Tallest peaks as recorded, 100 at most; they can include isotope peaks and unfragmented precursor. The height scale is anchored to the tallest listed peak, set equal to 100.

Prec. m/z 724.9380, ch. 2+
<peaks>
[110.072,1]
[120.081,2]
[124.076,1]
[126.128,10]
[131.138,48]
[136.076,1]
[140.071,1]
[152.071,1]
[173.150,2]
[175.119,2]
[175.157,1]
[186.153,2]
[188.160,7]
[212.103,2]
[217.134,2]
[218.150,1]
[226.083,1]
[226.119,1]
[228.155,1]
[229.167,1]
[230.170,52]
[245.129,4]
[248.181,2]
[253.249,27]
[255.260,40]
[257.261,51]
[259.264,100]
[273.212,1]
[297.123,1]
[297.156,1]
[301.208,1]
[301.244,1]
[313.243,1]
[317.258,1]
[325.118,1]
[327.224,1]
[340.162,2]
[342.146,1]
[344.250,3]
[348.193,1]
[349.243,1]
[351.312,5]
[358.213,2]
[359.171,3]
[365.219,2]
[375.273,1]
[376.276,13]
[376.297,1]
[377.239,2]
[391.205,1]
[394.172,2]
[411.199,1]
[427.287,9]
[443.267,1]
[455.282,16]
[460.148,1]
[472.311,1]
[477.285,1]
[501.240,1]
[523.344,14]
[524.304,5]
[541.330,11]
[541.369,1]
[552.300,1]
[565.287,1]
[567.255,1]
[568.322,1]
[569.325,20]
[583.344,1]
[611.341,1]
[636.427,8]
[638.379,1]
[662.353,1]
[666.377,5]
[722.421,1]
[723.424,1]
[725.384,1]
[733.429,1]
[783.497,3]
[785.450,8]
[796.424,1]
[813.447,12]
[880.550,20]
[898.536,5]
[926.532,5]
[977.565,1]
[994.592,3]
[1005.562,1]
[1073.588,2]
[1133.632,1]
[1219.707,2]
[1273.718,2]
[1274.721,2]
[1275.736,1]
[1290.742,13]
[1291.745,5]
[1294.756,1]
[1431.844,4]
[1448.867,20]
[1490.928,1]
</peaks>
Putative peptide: (tmt)-PQNPFIFK(tmt) (confident, 99%)
Elemental formula: C65[13C]8H111N13[15N]2O15
Calculated mass: 1447.8593 Da
Intensity explained: 47%
Backbone bonds with an ion: 7 of 7
Termini: one end was not made by the enzyme
Peak labels: 120.081 = imm(F); 126.128 = reporter ion; 131.138 = reporter ion; 230.170 = tag ion; 327.224 = b1; 340.162 = QNP internal; 358.213 = PFI internal; 359.171 = NPF internal; 376.276 = y1; 427.287 = a2; 455.282 = b2; 523.344 = y2; 541.330 = a3; 552.300 = b3-NH3; 569.325 = b3; 636.427 = y3; 638.379 = a4; 666.377 = b4; 783.497 = y4; 785.450 = a5; 796.424 = b5-NH3; 813.447 = b5; 880.550 = y5; 898.536 = a6; 926.532 = b6; 977.565 = y6-NH3; 994.592 = y6; 1448.867 = precursor

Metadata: Derived from Lathyrus oleraceus subsp. oleraceus. The sample: material: seed protein isolate. Proteolysis: trypsin. The mass spectrometer used for acquisition was Q Exactive.